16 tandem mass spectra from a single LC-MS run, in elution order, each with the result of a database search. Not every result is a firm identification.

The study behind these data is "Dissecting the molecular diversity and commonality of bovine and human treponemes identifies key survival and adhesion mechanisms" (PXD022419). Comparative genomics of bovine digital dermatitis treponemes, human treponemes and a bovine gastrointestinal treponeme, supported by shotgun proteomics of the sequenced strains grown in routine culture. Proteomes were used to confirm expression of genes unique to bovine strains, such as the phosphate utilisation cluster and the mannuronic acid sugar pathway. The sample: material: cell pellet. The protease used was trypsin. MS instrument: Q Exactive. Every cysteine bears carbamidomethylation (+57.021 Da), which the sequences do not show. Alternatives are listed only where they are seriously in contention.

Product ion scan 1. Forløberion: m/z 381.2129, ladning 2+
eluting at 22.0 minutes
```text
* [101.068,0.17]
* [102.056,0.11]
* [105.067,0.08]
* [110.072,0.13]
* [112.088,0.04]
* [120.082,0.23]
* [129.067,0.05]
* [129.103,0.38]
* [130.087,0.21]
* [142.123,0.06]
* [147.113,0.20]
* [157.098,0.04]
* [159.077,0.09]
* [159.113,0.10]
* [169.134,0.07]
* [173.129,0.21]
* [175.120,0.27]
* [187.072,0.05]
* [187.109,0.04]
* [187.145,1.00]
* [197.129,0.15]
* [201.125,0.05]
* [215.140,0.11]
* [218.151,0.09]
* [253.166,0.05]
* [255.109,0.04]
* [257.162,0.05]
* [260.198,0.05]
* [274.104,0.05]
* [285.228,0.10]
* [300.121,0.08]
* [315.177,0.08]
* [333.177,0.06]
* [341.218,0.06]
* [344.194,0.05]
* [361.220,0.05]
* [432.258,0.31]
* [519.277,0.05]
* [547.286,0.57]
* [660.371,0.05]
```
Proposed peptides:
#1 TLDASVR	fairly high
Chemical formula: C31H56N10O12
Bonds covered: 5 of 6
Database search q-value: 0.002
Precursor neutral mass: 760.411 Da
Residues whose order the peaks leave open: S5-V6
Matched peaks: y1 at 175.120, y3 at 361.220, y4 at 432.258, y5 at 547.286, y6 at 660.371, b2 at 215.140, y2-NH3 at 257.162, y3-NH3 at 344.194, b2-H2O at 197.129, a2 at 187.145, int AS at 159.077, int SV-CO at 159.113, int DA at 187.072, int SV at 187.109, int DAS at 274.104, immonium R-NH3 at 112.088

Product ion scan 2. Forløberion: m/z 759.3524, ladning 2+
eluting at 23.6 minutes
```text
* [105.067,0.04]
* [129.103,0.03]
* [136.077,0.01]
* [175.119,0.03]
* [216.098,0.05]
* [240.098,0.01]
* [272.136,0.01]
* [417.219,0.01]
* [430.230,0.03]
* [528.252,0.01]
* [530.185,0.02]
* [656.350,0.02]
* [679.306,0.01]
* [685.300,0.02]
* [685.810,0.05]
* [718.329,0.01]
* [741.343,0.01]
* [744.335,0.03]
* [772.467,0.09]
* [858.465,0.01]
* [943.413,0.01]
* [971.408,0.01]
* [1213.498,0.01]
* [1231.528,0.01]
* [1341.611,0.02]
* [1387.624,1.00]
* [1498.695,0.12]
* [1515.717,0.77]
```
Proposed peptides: unidentified
Precursor neutral mass: 1516.690 Da

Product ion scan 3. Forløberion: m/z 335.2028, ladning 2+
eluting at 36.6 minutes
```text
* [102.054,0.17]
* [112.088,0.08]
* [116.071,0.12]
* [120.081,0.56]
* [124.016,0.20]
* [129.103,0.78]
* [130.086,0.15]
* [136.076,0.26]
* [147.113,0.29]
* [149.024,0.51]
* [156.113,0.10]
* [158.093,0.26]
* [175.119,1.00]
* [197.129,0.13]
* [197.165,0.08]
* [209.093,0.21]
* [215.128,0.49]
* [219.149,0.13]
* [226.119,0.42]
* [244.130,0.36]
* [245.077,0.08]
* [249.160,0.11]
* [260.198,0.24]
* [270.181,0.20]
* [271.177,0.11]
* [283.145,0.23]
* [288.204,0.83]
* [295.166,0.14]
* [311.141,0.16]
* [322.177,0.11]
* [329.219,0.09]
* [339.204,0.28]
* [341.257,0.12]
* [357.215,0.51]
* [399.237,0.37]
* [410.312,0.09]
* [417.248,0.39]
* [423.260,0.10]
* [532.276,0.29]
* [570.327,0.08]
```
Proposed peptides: unknown
Precursor neutral mass: 668.391 Da

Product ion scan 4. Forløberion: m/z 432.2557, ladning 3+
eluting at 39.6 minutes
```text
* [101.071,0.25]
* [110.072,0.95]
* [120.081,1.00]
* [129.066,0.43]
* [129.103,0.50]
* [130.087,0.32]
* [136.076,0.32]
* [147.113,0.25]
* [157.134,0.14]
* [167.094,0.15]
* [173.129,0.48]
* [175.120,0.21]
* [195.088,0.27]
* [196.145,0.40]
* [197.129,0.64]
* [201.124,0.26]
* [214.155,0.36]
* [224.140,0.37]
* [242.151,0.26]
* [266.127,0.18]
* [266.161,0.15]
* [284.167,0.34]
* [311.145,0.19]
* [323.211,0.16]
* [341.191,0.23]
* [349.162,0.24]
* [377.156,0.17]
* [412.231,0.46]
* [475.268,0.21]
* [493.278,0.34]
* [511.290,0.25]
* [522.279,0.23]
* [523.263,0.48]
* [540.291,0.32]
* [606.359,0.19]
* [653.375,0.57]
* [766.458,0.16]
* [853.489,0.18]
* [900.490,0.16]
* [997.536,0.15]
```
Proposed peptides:
#1 EGKTLIVLEHR	low
Precursor neutral mass: 1293.745 Da
Matched peaks: y1 at 175.120, y5 at 653.375, y6 at 766.458, b5-H2O at 511.290, immonium H at 110.072

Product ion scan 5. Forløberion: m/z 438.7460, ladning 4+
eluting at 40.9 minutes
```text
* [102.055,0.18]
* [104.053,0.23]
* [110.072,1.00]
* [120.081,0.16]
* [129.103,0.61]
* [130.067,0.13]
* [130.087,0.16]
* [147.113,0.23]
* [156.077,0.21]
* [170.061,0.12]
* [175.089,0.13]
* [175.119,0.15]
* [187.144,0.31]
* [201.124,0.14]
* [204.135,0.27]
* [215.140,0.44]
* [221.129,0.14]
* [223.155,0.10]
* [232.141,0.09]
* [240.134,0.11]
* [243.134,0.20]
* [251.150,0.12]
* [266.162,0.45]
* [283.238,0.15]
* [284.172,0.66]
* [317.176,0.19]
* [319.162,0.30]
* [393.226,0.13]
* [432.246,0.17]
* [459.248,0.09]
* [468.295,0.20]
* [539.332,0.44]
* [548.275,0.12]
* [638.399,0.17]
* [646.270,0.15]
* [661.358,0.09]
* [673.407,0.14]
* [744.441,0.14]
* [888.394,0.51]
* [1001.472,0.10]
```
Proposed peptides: no peptide assigned
Precursor neutral mass: 1750.955 Da

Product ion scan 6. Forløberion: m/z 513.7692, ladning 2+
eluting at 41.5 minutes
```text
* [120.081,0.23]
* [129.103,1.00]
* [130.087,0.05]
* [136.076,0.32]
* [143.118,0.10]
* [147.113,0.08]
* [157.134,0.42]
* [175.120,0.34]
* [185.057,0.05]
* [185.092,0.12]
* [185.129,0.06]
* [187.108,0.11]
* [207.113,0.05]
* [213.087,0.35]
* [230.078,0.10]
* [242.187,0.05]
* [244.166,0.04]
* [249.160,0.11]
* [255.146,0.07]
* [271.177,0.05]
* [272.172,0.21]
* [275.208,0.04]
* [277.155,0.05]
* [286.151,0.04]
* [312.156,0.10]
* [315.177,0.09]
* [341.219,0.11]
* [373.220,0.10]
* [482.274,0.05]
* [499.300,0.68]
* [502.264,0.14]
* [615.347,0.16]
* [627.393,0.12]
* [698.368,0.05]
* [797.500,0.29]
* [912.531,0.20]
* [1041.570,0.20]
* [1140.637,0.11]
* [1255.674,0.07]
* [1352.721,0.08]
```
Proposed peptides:
#1 DNFFDIKK	low
Precursor neutral mass: 1025.524 Da
Matched peaks: y1 at 147.113, y2 at 275.208, b2 at 230.078, y1-H2O at 129.103, y1-NH3 at 130.087, immonium F at 120.081
Probable co-eluting peptide: AIPDVEDGLKPVQR, 3+, precursor 512.95. Ions: y1 at 175.120, b2 at 185.129, y4 at 499.300, y5 at 627.393, y7 at 797.500, y8 at 912.531, y9 at 1041.570, y10 at 1140.637, y12 at 1352.721

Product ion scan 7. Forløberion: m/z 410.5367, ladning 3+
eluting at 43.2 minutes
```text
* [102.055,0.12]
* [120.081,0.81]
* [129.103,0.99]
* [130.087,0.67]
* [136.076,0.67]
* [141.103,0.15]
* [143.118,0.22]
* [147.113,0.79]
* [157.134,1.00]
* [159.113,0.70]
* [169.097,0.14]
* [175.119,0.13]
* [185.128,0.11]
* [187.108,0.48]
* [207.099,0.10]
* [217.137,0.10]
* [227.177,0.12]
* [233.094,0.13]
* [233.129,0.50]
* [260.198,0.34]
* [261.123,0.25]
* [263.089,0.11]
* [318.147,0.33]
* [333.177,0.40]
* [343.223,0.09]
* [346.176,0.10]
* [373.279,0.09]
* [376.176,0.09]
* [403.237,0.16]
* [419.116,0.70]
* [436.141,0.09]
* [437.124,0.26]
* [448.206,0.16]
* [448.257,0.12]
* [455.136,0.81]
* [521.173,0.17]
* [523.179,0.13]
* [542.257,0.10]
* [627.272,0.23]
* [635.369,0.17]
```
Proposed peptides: unassigned
Precursor neutral mass: 1228.588 Da

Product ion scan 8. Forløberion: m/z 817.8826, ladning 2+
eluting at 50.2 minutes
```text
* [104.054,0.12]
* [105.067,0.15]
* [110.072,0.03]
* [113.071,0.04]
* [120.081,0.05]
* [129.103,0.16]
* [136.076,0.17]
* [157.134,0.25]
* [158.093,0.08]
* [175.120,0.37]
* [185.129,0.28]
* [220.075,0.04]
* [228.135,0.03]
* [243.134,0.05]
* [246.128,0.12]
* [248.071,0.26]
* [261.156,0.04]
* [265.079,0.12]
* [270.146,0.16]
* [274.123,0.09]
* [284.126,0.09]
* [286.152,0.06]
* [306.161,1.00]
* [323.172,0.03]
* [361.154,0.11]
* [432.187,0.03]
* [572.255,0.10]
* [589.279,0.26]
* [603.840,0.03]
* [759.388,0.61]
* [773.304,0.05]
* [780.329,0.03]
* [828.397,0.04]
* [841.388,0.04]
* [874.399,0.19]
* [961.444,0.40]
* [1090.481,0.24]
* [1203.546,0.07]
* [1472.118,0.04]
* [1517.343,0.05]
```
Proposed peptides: no reliable match
Precursor neutral mass: 1633.751 Da

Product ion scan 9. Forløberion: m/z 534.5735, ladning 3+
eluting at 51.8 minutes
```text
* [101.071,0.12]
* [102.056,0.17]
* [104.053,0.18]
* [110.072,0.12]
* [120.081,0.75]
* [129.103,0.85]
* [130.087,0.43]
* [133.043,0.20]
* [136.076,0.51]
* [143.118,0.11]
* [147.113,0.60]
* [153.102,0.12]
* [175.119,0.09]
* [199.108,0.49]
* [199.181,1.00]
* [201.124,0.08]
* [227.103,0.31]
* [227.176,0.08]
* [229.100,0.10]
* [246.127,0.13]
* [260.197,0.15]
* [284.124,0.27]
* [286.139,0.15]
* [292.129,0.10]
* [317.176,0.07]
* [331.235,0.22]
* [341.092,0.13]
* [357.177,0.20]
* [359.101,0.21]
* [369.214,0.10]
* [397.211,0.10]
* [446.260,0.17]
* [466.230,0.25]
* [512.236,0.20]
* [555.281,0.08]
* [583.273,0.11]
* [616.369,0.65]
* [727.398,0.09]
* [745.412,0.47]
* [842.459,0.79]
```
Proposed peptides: not identified
Precursor neutral mass: 1600.699 Da
Seems to contain ions of: LIPEGLDALK, 2+, precursor 534.82. Ions: y1 at 147.113, b2 at 227.176, y2 at 260.197, y3 at 331.235, y4 at 446.260, y6 at 616.369, y7 at 745.412, y8 at 842.459

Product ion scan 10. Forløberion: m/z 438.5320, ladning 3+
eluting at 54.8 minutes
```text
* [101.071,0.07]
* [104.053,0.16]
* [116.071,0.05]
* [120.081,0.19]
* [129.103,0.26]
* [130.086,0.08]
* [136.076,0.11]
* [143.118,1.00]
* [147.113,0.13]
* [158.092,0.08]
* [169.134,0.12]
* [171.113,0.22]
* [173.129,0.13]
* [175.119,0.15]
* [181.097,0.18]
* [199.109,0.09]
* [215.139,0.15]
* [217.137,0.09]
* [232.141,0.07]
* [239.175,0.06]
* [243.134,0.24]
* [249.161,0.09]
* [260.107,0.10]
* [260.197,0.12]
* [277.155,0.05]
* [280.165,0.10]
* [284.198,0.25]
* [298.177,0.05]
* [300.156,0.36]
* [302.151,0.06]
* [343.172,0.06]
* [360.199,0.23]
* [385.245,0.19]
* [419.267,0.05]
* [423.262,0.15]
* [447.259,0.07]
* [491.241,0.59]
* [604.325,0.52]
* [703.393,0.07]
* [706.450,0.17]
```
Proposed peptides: unknown
Precursor neutral mass: 1312.574 Da
Seems to contain ions of: IEGIPTVIMQGR, 3+, precursor 438.58. Ions: y1 at 175.119, y2 at 232.141, b2 at 243.134, b3 at 300.156, y3 at 360.199, y4 at 491.241, y5 at 604.325, y6 at 703.393

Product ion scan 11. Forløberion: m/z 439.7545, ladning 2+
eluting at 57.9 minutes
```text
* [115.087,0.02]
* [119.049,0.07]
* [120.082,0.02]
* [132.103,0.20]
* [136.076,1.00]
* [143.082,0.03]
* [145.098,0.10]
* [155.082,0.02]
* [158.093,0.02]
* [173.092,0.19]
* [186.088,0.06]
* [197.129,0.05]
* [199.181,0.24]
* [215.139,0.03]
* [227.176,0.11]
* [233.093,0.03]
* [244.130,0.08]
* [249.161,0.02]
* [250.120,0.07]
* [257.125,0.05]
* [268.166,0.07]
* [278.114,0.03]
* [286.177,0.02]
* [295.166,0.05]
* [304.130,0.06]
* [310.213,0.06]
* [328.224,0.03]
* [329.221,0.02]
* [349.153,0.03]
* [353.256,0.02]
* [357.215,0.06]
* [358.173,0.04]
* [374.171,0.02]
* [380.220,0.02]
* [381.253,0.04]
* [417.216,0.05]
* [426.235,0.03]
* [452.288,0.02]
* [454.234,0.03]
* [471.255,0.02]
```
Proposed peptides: unknown
Precursor neutral mass: 877.494 Da

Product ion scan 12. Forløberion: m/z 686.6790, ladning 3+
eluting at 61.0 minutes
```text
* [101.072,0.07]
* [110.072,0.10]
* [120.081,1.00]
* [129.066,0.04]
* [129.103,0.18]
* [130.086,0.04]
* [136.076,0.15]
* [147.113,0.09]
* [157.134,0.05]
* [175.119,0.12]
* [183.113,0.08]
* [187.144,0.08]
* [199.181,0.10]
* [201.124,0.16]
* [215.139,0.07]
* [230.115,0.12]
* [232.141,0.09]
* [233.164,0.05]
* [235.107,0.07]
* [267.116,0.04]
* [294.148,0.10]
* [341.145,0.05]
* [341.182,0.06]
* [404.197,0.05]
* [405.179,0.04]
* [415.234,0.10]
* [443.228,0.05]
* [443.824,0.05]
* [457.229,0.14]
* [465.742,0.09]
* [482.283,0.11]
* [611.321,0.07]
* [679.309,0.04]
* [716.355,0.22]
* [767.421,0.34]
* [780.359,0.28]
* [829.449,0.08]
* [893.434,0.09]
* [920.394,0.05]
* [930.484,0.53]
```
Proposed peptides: no peptide assigned
Precursor neutral mass: 2057.015 Da

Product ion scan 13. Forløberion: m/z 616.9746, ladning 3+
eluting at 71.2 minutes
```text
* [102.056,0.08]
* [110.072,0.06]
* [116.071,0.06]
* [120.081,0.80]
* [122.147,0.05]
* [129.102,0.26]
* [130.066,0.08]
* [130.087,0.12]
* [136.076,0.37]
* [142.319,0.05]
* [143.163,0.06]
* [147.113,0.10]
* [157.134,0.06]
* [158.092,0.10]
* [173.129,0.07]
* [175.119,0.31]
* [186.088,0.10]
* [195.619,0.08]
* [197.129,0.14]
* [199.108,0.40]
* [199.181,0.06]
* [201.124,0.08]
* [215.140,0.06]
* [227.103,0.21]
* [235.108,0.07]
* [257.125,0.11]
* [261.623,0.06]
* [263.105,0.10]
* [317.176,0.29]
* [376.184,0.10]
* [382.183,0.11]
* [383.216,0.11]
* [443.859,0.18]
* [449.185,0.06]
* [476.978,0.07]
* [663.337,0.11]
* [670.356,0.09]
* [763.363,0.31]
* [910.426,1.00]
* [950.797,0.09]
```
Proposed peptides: unknown
Precursor neutral mass: 1847.902 Da

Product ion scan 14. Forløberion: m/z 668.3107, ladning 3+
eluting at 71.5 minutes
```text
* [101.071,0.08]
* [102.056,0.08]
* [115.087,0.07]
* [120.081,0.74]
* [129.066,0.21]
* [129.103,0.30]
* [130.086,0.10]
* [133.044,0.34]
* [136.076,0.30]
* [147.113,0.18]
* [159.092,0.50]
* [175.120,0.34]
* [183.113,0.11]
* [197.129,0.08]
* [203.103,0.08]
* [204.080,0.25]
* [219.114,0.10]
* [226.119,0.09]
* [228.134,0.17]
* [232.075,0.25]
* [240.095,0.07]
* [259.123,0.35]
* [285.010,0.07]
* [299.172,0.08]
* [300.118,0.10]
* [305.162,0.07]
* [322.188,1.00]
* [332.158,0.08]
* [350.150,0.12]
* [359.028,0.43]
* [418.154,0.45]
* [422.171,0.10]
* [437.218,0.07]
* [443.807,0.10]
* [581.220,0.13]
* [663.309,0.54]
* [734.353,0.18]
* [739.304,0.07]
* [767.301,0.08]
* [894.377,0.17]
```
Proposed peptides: not identified
Precursor neutral mass: 2001.910 Da
Seems to contain ions of: CAWYWITECAPEDFR, 3+, precursor 668.62. Ions: y1 at 175.120, b2 at 232.075, y2 at 322.188, b3 at 418.154, y3 at 437.218, b4 at 581.220, y5 at 663.309, b5 at 767.301, y7 at 894.377

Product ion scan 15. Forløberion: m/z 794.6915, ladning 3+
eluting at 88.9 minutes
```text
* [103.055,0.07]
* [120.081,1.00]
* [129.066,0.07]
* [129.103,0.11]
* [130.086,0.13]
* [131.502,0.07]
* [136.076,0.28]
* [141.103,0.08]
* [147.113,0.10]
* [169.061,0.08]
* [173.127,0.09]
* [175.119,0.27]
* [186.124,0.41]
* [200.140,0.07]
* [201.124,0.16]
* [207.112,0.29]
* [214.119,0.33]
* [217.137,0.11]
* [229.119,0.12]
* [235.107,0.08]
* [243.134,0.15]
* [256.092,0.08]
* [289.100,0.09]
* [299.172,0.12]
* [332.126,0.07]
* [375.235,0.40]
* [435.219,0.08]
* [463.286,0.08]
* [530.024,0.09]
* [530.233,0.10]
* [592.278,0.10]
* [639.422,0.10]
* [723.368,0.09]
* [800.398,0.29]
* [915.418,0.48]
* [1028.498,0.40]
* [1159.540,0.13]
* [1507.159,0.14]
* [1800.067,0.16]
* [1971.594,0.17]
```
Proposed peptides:
#1 NVMNALESCGFMIDYFDSLR	fairly high
Chemical formula: C103H156N26O33S3
Bonds covered: 8 of 19
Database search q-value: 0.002
Precursor neutral mass: 2381.053 Da
Residues whose order the peaks leave open: N1-V2, M3-A5, L6-F11, Y15-D17, S18-L19
Matched peaks: y1 at 175.119, y3 at 375.235, y6 at 800.398, y7 at 915.418, y8 at 1028.498, y9 at 1159.540, b2 at 214.119, b5 at 530.233, a2 at 186.124, int SL-CO at 173.127, int SL at 201.124, int ID at 229.119, int LE at 243.134, int NAL at 299.172, immonium F at 120.081, immonium Y at 136.076

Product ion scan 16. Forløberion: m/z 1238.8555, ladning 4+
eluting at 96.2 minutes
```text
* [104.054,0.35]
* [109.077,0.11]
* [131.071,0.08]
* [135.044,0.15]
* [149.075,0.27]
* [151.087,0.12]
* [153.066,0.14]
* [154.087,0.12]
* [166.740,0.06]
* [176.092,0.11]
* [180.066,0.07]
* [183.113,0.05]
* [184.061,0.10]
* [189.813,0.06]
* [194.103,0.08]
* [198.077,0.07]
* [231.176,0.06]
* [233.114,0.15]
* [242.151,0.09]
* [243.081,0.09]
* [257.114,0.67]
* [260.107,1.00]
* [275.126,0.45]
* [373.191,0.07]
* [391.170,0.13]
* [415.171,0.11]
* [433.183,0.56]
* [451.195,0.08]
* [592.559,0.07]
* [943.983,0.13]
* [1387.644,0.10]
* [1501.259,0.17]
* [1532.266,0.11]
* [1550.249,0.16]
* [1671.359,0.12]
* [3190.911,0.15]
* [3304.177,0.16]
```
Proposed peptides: none found
Precursor neutral mass: 4951.393 Da